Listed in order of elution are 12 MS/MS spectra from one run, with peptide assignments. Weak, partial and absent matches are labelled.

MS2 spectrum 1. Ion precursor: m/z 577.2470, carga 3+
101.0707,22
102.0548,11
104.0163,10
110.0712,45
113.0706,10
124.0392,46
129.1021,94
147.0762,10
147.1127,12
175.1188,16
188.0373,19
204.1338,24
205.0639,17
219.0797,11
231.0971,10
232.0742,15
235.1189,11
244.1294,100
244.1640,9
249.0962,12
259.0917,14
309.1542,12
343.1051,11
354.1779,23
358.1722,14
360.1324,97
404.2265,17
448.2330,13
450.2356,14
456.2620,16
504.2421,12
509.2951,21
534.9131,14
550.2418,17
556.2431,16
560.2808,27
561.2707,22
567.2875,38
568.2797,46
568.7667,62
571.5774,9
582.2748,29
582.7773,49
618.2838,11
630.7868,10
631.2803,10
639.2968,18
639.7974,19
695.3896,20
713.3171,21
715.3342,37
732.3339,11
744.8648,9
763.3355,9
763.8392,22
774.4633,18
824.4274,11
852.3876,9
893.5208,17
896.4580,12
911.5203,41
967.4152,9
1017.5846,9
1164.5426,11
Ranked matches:
1) GM[Oxidation]TM[Oxidation]NPVDHPNGGGEGK: firm, 99%
PTMs: oxidation on M2 and oxidation on M4
Intensity explained: 27%
Backbone bonds with an ion: 10 of 16
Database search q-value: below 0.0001
From protein: Large ribosomal subunit protein uL2 (rplB, B2UMT7)
Order not fixed by the main ion series: G1-M2, T3-M4, P6-V7, G12-E15
Fragment matches: imm. E at 102.0548, imm. H at 110.0712, y1-H2O at 129.1021, y1 at 147.1127, y2 at 204.1338, b2 at 205.0639, y8 2+ at 358.1722, y6 at 504.2421, y12 2+ at 582.2748, y7 at 618.2838, y13-NH3 2+ at 630.7868, y13 2+ at 639.2968, y13 2+ 13C at 639.7974, y8 at 715.3342, y15 2+ at 763.3355, y9 at 852.3876, y10 at 967.4152

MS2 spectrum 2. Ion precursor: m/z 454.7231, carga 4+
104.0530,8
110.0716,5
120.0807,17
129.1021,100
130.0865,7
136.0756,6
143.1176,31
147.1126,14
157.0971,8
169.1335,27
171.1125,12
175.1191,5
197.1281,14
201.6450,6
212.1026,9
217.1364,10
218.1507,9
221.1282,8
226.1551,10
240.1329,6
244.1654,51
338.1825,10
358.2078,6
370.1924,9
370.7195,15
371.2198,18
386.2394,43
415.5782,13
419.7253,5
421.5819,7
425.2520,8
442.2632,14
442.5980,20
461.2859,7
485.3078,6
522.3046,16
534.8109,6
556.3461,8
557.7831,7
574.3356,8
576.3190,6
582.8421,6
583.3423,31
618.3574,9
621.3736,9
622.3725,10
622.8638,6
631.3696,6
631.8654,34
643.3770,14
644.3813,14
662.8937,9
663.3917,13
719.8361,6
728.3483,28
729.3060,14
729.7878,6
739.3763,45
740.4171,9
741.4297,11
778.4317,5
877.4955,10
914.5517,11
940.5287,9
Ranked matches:
1) TMKPEDSRTYQNFAK: good, 90%
PTMs: none
Intensity explained: 23%
Backbone bonds with an ion: 5 of 14
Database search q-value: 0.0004
From protein: Pyruvate, phosphate dikinase (Amuc_1974, B2UNS1)
Order not fixed by the main ion series: T1-K3, P4-D6, S7-Q11, N12-F13
Fragment matches: imm. M at 104.0530, imm. F at 120.0807, y1-H2O at 129.1021, y1-NH3 at 130.0865, imm. Y at 136.0756, y1 at 147.1126, y2 at 218.1507, y4 2+ at 240.1329, y9 2+ at 557.7831, y12-NH3 2+ at 719.8361, y12 2+ at 728.3483

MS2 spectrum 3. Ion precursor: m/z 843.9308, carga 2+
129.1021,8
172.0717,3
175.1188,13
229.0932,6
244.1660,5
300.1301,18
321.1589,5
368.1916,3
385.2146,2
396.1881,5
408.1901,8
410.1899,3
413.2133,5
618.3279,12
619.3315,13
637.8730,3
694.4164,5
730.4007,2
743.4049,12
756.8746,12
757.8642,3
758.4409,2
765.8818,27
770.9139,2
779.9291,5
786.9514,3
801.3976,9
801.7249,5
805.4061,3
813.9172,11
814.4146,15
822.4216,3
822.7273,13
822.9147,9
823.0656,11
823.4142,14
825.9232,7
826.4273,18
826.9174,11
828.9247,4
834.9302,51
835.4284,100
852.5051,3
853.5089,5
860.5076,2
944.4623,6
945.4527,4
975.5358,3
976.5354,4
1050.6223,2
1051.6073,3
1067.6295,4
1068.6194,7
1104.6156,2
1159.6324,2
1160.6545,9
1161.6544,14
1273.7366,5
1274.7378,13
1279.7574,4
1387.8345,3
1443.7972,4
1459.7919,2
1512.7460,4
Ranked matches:
1) RLALSSDSSYRFER: tentative, 60%
Fragment matches: y1 at 175.1188, b7 at 743.4049, b13 2+ at 756.8746, y13 2+ at 765.8818, precursor-H2O 2+ at 834.9302, precursor-H2O 2+ 13C at 835.4284, y7 at 944.4623, b13 at 1512.7460

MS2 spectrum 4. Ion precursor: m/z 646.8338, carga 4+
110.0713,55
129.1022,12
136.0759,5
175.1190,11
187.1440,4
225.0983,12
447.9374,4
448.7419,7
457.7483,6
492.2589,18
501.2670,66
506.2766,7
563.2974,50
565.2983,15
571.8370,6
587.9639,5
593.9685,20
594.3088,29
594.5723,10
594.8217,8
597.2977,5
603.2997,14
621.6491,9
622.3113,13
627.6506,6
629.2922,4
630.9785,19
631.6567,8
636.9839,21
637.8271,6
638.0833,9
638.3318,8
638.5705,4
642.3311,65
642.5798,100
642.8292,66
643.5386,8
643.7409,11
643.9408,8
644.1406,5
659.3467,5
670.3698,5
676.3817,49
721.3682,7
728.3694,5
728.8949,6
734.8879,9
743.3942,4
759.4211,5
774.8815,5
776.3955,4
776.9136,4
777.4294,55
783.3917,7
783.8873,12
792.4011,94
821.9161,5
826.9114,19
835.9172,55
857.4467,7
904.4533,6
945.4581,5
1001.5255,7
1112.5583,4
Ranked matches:
1) VVRNNRFDQPIEDSHTLGTVMR: firm, 99%
PTMs: none
Intensity explained: 75%
Backbone bonds with an ion: 12 of 21
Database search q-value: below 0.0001
From protein: Sulfatase (Amuc_0451, B2UNH7)
Order not fixed by the main ion series: R3-D8, P10-I11, T19-M21
Fragment matches: imm. H at 110.0713, y1 at 175.1190, internal SH at 225.0983, y8-H2O 2+ at 448.7419, y8 2+ at 457.7483, b8-H2O 2+ at 492.2589, b8 2+ at 501.2670, y4 at 506.2766, y5 at 563.2974, b9 2+ at 565.2983, y20 4+ at 597.2977, b15 3+ at 603.2997, b16 3+ at 636.9839, precursor-H2O 4+ at 642.3311, precursor-NH3 4+ at 642.5798, precursor-NH3 4+ 13C at 642.8292, b11 2+ at 670.3698, y6 at 676.3817, y13 2+ at 728.3694, b12 2+ at 734.8879, y7-H2O at 759.4211, y7 at 777.4294, b13-H2O 2+ at 783.3917, b13-NH3 2+ at 783.8873, b13 2+ at 792.4011, b14-H2O 2+ at 826.9114, b14 2+ at 835.9172, b15 2+ at 904.4533, b8 at 1001.5255, b9-NH3 at 1112.5583

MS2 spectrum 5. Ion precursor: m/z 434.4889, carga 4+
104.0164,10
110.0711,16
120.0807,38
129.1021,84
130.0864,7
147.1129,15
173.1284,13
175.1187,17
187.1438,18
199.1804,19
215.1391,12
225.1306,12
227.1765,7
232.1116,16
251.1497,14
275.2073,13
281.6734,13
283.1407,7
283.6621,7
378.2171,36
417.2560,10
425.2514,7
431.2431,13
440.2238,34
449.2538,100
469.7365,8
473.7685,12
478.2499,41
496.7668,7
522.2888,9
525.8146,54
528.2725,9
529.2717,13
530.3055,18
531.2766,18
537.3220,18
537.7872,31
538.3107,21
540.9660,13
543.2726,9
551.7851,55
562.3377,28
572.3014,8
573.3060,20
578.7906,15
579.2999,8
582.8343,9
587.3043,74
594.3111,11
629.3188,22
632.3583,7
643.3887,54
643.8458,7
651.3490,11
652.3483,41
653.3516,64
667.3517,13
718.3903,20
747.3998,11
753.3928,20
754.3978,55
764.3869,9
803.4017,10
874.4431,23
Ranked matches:
1) NGKGDVVREFALACKK: firm, 99%
PTMs: none
Intensity explained: 45%
Backbone bonds with an ion: 10 of 15
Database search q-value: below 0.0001
From protein: alpha-L-fucosidase (Amuc_0392, B2UNB9)
Order not fixed by the main ion series: G2-K3, G4-V6, V7-E9
Fragment matches: imm. F at 120.0807, y1-H2O at 129.1021, y1-NH3 at 130.0864, y1 at 147.1129, y4 2+ at 225.1306, internal CK at 232.1116, y2 at 275.2073, y5 2+ at 281.6734, b3-NH3 at 283.1407, y3 at 378.2171, y4-H2O at 431.2431, y4 at 449.2538, b9-NH3 2+ at 469.7365, b9 2+ at 478.2499, y15 3+ at 540.9660, b10-NH3 2+ at 543.2726, b10 2+ at 551.7851, y5 at 562.3377, b11-NH3 2+ at 578.7906, y10 2+ at 582.8343, b11 2+ at 587.3043, b12 2+ at 643.8458, y13 2+ at 718.3903

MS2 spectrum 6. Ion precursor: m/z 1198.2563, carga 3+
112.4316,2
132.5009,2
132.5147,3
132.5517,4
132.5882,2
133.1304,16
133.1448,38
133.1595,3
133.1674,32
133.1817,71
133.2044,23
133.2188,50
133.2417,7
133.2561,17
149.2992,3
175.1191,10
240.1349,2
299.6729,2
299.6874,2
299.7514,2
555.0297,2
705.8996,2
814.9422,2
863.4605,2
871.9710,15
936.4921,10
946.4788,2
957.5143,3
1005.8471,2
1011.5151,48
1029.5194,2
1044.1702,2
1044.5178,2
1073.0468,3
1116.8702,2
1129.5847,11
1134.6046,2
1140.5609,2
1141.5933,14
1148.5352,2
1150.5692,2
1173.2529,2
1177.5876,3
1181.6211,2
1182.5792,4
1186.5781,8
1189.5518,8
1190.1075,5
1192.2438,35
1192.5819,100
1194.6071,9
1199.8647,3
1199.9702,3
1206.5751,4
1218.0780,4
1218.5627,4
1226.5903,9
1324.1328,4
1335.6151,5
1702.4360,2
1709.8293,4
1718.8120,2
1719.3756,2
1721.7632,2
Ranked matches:
1) GSIMGDKTRMEELSGEENAFIRPSPSGGSLGGVAR: good, 90%
PTMs: none
Intensity explained: 39%
Backbone bonds with an ion: 13 of 34
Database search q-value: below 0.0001
From protein: LAO/AO transport system ATPase (Amuc_2020, B2UP59)
Order not fixed by the main ion series: G1-R9, M10-E11, G15-E16, A19-F20, P23-S24, P25-A34
Fragment matches: y1 at 175.1191, b3-H2O at 240.1349, y15 2+ at 705.8996, y17 2+ at 814.9422, y18-NH3 2+ at 863.4605, y18 2+ at 871.9710, y19 2+ at 936.4921, b9 at 946.4788, y11 at 957.5143, y21 2+ at 1029.5194, y22 2+ at 1073.0468, y23 2+ at 1129.5847, y13 at 1141.5933, b21 2+ at 1148.5352, b11-NH3 at 1189.5518, precursor-H2O 3+ at 1192.2438, precursor-NH3 3+ at 1192.5819, b11 at 1206.5751, b22-NH3 2+ at 1218.0780, b22 2+ at 1226.5903, y26 2+ at 1324.1328, b12 at 1335.6151, b34 2+ at 1709.8293, b16 at 1721.7632

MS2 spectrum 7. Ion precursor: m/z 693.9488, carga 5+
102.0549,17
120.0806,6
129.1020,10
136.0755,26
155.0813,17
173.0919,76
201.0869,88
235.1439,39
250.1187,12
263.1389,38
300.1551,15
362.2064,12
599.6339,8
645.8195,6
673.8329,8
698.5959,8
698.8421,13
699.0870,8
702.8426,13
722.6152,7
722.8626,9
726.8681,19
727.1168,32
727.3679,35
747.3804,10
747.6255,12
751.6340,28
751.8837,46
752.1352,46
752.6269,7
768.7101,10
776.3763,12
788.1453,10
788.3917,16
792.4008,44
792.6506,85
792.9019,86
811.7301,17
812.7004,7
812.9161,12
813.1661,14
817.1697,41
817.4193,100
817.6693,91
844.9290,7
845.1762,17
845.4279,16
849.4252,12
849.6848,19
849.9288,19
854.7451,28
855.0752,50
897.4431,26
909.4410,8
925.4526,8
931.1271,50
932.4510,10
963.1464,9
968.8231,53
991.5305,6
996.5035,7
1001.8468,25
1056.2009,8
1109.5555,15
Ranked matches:
1) AEVYVLTKEEGGRHTPFFNNYRPQFYFR: good, 90%
PTMs: none
Intensity explained: 35%
Backbone bonds with an ion: 13 of 27
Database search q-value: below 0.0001
From protein: Elongation factor Tu (tuf, B2UQY9)
Order not fixed by the main ion series: A1-E2, G11-P16, N20-R28
Fragment matches: imm. E at 102.0549, imm. F at 120.0806, imm. Y at 136.0755, a2 at 173.0919, b2 at 201.0869, b3 at 300.1551, internal VYV at 362.2064, y9 2+ at 645.8195, y10 2+ at 702.8426, y18 3+ at 768.7101, y11 2+ at 776.3763, y19 3+ at 811.7301, y12 2+ at 849.9288, y20 3+ at 854.7451, y20 3+ 13C at 855.0752, y21 3+ at 897.4431, y22 3+ at 931.1271, y23 3+ at 968.8231, y7-NH3 at 996.5035, y24 3+ at 1001.8468, y25 3+ at 1056.2009

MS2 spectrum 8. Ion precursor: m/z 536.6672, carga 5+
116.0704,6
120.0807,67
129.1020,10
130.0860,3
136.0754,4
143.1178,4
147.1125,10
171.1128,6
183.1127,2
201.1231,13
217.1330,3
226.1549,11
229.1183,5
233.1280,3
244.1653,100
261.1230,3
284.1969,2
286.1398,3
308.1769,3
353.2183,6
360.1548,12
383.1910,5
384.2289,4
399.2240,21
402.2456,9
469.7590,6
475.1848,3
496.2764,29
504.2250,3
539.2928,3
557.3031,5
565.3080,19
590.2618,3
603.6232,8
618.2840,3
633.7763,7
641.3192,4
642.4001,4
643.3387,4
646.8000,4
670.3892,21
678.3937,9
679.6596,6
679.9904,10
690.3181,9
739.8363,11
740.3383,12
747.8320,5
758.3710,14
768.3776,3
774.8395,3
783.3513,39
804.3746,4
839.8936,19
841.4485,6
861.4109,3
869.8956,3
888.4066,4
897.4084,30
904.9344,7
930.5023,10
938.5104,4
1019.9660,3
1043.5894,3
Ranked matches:
1) LGLDPFDLSGETHRMHAMQLADPK: good, 90%
PTMs: none
Intensity explained: 56%
Backbone bonds with an ion: 11 of 23
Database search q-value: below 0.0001
From protein: Non-specific serine/threonine protein kinase (Amuc_1769, B2UMN1)
Order not fixed by the main ion series: L1-G2, G10-E11, T12-D22
Fragment matches: imm. F at 120.0807, y1-H2O at 129.1020, y1-NH3 at 130.0860, a2 at 143.1178, y1 at 147.1125, b2 at 171.1128, internal LS-H2O at 183.1127, internal LS at 201.1231, y2-H2O at 226.1549, internal LD at 229.1183, y2 at 244.1653, b3 at 284.1969, internal GLD at 286.1398, internal DPF at 360.1548, internal GLDP at 383.1910, b4 at 399.2240, internal DPFD at 475.1848, b5 at 496.2764, y16 3+ at 603.6232, y17 3+ at 641.3192, b6 at 643.3387, y18 3+ at 679.6596, y18 3+ 13C at 679.9904, b7 at 758.3710, y13 2+ at 768.3776, y15 2+ at 861.4109, y16 2+ at 904.9344
Probable co-eluting peptide: RIEASLPYIYGIGR/3 at m/z 536.64, with y4 at 402.2456, b5 at 557.3031, y5 at 565.3080, b6 at 670.3892, y6 at 678.3937, b8 at 930.5023, y8 at 938.5104, b9 at 1043.5894

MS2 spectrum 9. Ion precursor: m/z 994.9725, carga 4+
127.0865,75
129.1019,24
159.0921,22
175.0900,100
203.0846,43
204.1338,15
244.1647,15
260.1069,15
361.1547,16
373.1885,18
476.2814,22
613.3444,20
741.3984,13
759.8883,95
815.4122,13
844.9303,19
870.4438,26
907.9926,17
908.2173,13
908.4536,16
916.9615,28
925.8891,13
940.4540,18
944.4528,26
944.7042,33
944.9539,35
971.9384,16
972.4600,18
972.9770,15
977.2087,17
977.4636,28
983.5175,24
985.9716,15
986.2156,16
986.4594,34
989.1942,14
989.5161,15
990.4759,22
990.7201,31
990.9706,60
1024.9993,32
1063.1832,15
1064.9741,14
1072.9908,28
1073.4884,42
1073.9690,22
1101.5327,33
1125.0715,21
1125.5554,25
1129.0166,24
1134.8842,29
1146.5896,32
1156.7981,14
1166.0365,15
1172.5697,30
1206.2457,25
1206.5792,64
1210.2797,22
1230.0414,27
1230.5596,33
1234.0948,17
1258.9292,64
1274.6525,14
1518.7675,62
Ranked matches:
1) AMGTTNVDSSRFKDSMSITDWQPFQYLEQHGSKGK: firm, 99%
PTMs: none
Intensity explained: 72%
Backbone bonds with an ion: 21 of 34
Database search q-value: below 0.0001
From protein: Peptidase M16 domain protein (Amuc_0576, B2UPD6)
Order not fixed by the main ion series: N6-V7, S9-D14, S15-M16, S17-I18, T19-D20, P23-F24, G31-K33, G34-K35
Fragment matches: y1-H2O at 129.1019, imm. W at 159.0921, a2 at 175.0900, b2 at 203.0846, y2 at 204.1338, b3 at 260.1069, b4 at 361.1547, internal QPF at 373.1885, y5 at 476.2814, y6 at 613.3444, y7 at 741.3984, y13 2+ at 759.8883, y14-NH3 2+ at 815.4122, y8 at 870.4438, y15-NH3 2+ at 908.4536, y15 2+ at 916.9615, y33 4+ at 944.4528, y33 4+ 13C at 944.7042, y33 4+ 13C2 at 944.9539, y34 4+ at 977.2087, y34 4+ 13C at 977.4636, y9 at 983.5175, precursor-H2O 4+ at 990.4759, precursor-NH3 4+ at 990.7201, precursor-NH3 4+ 13C at 990.9706, y17 2+ at 1024.9993, y27 3+ at 1063.1832, b20 2+ at 1072.9908, b20 2+ 13C at 1073.4884, y28 3+ at 1101.5327, y19 2+ at 1125.0715, y10 at 1146.5896, b21 2+ at 1166.0365, y30 3+ at 1172.5697, y31 3+ at 1206.2457, y31 3+ 13C at 1206.5792, b22 2+ at 1230.0414, y21 2+ at 1234.0948, y33 3+ at 1258.9292, y11 at 1274.6525, y13 at 1518.7675

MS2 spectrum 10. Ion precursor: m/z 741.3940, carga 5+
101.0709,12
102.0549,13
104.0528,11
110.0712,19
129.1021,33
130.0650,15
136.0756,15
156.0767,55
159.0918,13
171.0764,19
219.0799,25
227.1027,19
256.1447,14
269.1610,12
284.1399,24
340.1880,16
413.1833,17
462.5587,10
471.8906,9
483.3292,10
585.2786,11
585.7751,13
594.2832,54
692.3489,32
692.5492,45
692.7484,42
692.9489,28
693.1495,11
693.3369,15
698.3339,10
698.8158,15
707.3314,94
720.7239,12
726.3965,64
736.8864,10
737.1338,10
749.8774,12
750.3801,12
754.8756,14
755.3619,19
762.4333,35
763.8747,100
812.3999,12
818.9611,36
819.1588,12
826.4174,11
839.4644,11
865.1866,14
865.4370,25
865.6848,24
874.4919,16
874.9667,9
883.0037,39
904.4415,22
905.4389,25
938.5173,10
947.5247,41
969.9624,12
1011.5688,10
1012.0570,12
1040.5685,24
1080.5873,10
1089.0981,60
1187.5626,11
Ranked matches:
1) KTTHYGHFTNPELPWEQLDETRLASLKQLLH: good, 90%
PTMs: none
Intensity explained: 65%
Backbone bonds with an ion: 9 of 30
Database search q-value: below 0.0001
From protein: S-adenosylmethionine synthase (metK, B2UR09)
Order not fixed by the main ion series: K1-N10, P11-E12, Q17-L18, D19-L29
Fragment matches: imm. Q at 101.0709, imm. E at 102.0549, imm. H at 110.0712, imm. Y at 136.0756, y1 at 156.0767, imm. W at 159.0918, internal PE at 227.1027, internal PW-CO at 256.1447, y2 at 269.1610, internal PW at 284.1399, internal PEL at 340.1880, internal PWE at 413.1833, b12 3+ at 471.8906, internal LKQL at 483.3292, b10-H2O 2+ at 585.2786, b10-NH3 2+ at 585.7751, b10 2+ at 594.2832, b12-H2O 2+ at 698.3339, b12-NH3 2+ at 698.8158, b12 2+ at 707.3314, y18 3+ at 726.3965, b13-H2O 2+ at 754.8756, b13-NH3 2+ at 755.3619, y13 2+ at 762.4333, b13 2+ at 763.8747, b14 2+ at 812.3999, y21 3+ at 839.4644, y15-NH3 2+ at 874.4919, y15 2+ at 883.0037, b15 2+ at 905.4389, y16-H2O 2+ at 938.5173, y16 2+ at 947.5247, b16 2+ at 969.9624, y17 2+ at 1040.5685, y18-NH3 2+ at 1080.5873, y18 2+ at 1089.0981, b10 at 1187.5626

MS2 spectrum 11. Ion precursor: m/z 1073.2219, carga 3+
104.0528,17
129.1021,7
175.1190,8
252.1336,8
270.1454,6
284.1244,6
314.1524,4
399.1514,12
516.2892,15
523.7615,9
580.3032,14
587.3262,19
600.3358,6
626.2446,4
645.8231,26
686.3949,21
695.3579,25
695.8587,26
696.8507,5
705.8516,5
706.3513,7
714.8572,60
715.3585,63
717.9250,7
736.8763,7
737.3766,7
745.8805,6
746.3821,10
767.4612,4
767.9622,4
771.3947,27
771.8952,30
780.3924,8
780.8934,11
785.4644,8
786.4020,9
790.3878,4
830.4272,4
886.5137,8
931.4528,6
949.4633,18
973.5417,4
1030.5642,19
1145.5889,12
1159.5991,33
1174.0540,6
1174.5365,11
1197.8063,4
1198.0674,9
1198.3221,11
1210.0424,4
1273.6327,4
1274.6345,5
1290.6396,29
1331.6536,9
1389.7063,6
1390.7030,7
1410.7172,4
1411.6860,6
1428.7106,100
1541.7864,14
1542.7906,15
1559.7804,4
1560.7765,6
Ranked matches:
1) VGIGSSVGEYPLMVTSVLPGEDGSTVVAGNAVR: firm, 99%
PTMs: none
Intensity explained: 71%
Backbone bonds with an ion: 20 of 32
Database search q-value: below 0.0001
From protein: Prepilin-type N-terminal cleavage/methylation domain-containing protein (Amuc_0394, B2UNC1)
Order not fixed by the main ion series: G2-V7, G8-E9, P11-L12, T15-V17, G29-V32
Fragment matches: imm. M at 104.0528, a2 at 129.1021, y1 at 175.1190, internal PGE at 284.1244, internal PGED at 399.1514, y5 at 516.2892, y6 at 587.3262, b7 at 600.3358, y7 at 686.3949, y15-H2O 2+ at 705.8516, y15-NH3 2+ at 706.3513, y15 2+ at 714.8572, y15 2+ 13C at 715.3585, y16 2+ at 771.3947, y16 2+ 13C at 771.8952, y8 at 785.4644, b9 at 786.4020, y9 at 886.5137, b10-H2O at 931.4528, b10 at 949.4633, y10 at 973.5417, y11 at 1030.5642, y12 at 1145.5889, b12 at 1159.5991, y13 at 1274.6345, b13 at 1290.6396, y14 at 1331.6536, b14 at 1389.7063, b14 13C at 1390.7030, y15-NH3 at 1411.6860, y15 at 1428.7106, y16 at 1541.7864, y16 13C at 1542.7906, y32 2+ at 1559.7804

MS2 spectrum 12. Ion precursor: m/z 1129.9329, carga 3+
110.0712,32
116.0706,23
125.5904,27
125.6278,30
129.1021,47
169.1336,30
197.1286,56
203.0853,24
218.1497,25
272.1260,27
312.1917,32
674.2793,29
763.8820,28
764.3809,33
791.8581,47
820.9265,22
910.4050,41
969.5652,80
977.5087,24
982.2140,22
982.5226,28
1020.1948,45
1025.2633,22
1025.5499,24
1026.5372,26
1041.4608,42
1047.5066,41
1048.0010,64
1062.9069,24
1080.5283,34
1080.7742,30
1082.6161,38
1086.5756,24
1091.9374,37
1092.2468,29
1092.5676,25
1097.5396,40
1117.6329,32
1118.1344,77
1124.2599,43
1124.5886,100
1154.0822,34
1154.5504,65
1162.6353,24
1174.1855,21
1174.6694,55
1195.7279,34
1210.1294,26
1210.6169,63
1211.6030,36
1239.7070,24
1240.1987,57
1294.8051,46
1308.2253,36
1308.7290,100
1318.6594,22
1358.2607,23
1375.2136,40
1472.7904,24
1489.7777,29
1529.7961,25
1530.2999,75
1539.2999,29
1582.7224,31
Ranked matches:
1) MAIENDVHMIGMSSLAAGHKVLLPALVEELAK: good, 90%
PTMs: none
Intensity explained: 45%
Backbone bonds with an ion: 10 of 31
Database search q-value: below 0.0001
From protein: methylmalonyl-CoA mutase (Amuc_1983, B2UNS8)
Order not fixed by the main ion series: M1-A2, I3-D6, G11-K20, P24-L30, A31-K32
Fragment matches: imm. H at 110.0712, y1-H2O at 129.1021, b2 at 203.0853, y2 at 218.1497, b6 at 674.2793, b8 at 910.4050, y9 at 969.5652, b9 at 1041.4608, b20 2+ at 1047.5066, b20 2+ 13C at 1048.0010, y22 2+ at 1117.6329, y22 2+ 13C at 1118.1344, precursor-NH3 3+ at 1124.2599, precursor-NH3 3+ 13C at 1124.5886, b10 at 1154.5504, y23 2+ at 1174.1855, y11 at 1195.7279, b23 2+ at 1210.1294, y24 2+ at 1239.7070, y24 2+ 13C at 1240.1987, y12 at 1294.8051, y25 2+ at 1308.2253, y25 2+ 13C at 1308.7290

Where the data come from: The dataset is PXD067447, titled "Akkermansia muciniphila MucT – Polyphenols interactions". The sample material stems from Akkermansia muciniphila ATCC BAA-835. The study examines how the gut bacterium Akkermansia muciniphila MucT adapts at the proteome level to dietary proanthocyanidins, with attention to iron acquisition and xenosiderophore uptake. Cultures were grown in basal medium with cranberry PACs, grape skin PACs, urolithin A or a vehicle control, in triplicate, and harvested after 12 and 21 hours. Protease for the digest: trypsin. Instrument and fragmentation method: Orbitrap Exploris 480, HCD.